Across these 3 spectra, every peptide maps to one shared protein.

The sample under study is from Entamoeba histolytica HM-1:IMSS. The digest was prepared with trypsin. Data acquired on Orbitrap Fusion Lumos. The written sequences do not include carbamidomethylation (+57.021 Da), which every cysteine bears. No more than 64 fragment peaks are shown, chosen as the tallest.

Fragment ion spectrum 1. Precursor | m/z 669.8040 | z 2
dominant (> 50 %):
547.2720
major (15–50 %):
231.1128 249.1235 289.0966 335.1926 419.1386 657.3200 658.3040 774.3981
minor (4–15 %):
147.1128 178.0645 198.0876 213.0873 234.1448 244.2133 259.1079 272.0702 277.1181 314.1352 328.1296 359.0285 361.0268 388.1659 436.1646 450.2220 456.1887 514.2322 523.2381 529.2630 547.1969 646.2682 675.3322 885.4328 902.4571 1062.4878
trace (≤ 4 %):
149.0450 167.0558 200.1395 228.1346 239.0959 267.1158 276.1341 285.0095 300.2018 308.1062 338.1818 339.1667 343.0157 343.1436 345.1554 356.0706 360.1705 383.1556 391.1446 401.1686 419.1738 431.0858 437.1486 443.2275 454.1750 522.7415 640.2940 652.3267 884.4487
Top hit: EFCQVQPDTSK
Confidence: high
Other candidates: none found
What each peak is: {"y5": 547.2720, "y6-NH3": 658.3040, "b3-H2O": 419.1386, "internal CQ": 289.0966, "a2": 249.1235, "y7": 774.3981, "y6-H2O": 657.3200, "y3": 335.1926, "y8-NH3": 885.4328, "y9": 1062.4878, "y8": 902.4571, "y2": 234.1448, "y6": 675.3322, "b2-H2O": 259.1079, "internal FCQ": 436.1646, "y1": 147.1128, "b4-H2O": 547.1969, "b2": 277.1181, "y5-H2O": 529.2630, "internal CQV": 388.1659, "internal PDT": 314.1352, "y4": 450.2220, "internal PD": 213.0873, "y9-NH3++": 523.2381, "b5-H2O": 646.2682, "internal QV-CO": 200.1395, "internal PDTS": 401.1686, "internal FC": 308.1062, "b3": 437.1486, "y9-H2O++": 522.7415, "y8-H2O": 884.4487, "internal QV": 228.1346}

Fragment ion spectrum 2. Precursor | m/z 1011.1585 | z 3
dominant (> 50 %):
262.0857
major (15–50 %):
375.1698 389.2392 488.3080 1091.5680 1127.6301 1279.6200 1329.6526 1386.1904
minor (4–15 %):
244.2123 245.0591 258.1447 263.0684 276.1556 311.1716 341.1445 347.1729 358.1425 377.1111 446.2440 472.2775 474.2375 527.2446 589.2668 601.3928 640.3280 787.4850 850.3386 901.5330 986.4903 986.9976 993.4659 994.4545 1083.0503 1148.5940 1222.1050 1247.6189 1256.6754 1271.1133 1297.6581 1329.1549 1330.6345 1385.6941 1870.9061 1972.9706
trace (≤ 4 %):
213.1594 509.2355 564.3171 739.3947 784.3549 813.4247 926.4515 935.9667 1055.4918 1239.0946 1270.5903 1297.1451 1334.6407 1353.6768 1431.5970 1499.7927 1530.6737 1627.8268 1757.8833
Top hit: NM[Oxidation]LVDM[Oxidation]NPLTNEENKEPENSVIVLEK
Confidence: high
Other candidates: none found
What each peak is: {"b2": 262.0857, "b3": 375.1698, "y10": 1127.6301, "y19++": 1091.5680, "y3": 389.2392, "y4": 488.3080, "y22++": 1279.6200, "y23++ M+1": 1329.6526, "y24++ M+1": 1386.1904, "y5": 601.3928, "y11": 1256.6754, "b4": 474.2375, "y22-CH4SO++": 1247.6189, "b3-CH4SO": 311.1716, "b2-NH3": 245.0591, "y23++": 1329.1549, "y17++ M+1": 986.9976, "y2": 276.1556, "y24++": 1385.6941, "b7": 850.3386, "y2-H2O": 258.1447, "y21++": 1222.1050, "y20++": 1148.5940, "y23-CH4SO++ M+1": 1297.6581, "y22-NH3++": 1271.1133, "a4": 446.2440, "y8": 901.5330, "b5": 589.2668, "b3-NH3": 358.1425, "y19-NH3++": 1083.0503, "internal PENSVI": 640.3280, "y7": 787.4850, "internal DM[Oxidation]N": 377.1111, "a3": 347.1729, "y17++": 986.4903, "internal PENSV": 527.2446, "internal DM[Oxidation]": 263.0684, "internal PEN": 341.1445, "y23-CH4SO++": 1297.1451, "internal LV": 213.1594, "y10++": 564.3171, "y16++": 935.9667}

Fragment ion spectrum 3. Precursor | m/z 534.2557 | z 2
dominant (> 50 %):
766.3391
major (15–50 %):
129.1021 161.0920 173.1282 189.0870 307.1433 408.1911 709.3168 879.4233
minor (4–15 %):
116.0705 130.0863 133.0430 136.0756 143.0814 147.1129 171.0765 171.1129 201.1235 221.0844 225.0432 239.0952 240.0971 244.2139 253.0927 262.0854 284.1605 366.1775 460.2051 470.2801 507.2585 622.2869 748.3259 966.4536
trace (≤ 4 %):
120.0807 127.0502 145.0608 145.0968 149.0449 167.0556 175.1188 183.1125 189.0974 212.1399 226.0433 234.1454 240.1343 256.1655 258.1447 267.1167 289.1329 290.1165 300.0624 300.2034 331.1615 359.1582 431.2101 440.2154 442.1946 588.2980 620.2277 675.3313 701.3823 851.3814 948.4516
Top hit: TSIGSDVTCK
Confidence: high
Other candidates: none found
What each peak is: {"y7": 766.3391, "b2": 189.0870, "a2": 161.0920, "y8": 879.4233, "y3": 408.1911, "y2": 307.1433, "y1-H2O": 129.1021, "internal SI-CO": 173.1282, "y6": 709.3168, "y4": 507.2585, "y1": 147.1129, "y7-H2O": 748.3259, "b3-H2O": 284.1605, "y5": 622.2869, "b2-H2O": 171.0765, "y9": 966.4536, "internal TC": 262.0854, "internal SI": 201.1235, "internal IG": 171.1129, "imm(C(cam))": 133.0430, "y1-NH3": 130.0863, "internal GS": 145.0608, "y2-H2O": 289.1329, "internal GSDV": 359.1582, "y8-H2O++": 431.2101, "y8++": 440.2154, "internal SIG": 258.1447, "internal SI-H2O": 183.1125, "y2-NH3": 290.1165, "internal SIG-H2O": 240.1343, "y9-H2O": 948.4516, "internal GS-H2O": 127.0502}

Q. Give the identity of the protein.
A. Rab family GTPase (EHI_024680, A0A8U0WPH8).

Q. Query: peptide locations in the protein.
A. TSIGSDVTCK (36-45), EFCQVQPDTSK (102-112), NMLVDMNPLTNEENKEPENSVIVLEK (172-197).

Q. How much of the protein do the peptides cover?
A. 22% of the protein: 47 of 212 residues.